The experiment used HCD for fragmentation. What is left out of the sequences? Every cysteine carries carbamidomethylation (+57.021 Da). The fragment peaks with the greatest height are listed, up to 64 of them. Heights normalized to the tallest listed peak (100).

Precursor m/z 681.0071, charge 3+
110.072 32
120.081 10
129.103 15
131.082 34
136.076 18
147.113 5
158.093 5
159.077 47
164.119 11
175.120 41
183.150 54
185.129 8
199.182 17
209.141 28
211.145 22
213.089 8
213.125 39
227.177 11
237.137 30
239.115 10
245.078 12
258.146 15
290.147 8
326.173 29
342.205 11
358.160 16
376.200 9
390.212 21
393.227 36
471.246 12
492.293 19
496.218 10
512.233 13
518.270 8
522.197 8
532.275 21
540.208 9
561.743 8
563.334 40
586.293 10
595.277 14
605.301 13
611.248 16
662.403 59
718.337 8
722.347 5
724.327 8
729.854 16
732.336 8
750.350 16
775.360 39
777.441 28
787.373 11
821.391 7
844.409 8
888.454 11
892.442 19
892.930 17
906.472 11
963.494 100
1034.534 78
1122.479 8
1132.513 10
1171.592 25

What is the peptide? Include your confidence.
- SAVPLDGETHAGEDVAVFAR, 99%

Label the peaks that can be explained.
110.07  imm(H)
120.08  imm(F)
131.08  a_2
158.09  y_1-NH3
159.08  b_2
175.12  y_1
183.15  int PL-CO
211.15  int PL
239.12  int TH
245.08  int ED
258.15  b_3
326.17  int PLD
376.20  y_3-NH3
393.23  y_3
492.29  y_4
563.33  y_5
586.29  y_11^2+
662.40  y_6
729.85  y_14^2+
775.36  b_16^2+
787.37  y_15^2+
888.45  y_8-H2O
892.44  y_17^2+
906.47  y_8
963.49  y_9
1034.53  y_10
1171.59  y_11

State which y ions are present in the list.
y1, y3, y4, y5, y6, y8, y9, y10, y11, y14, y15 and y17.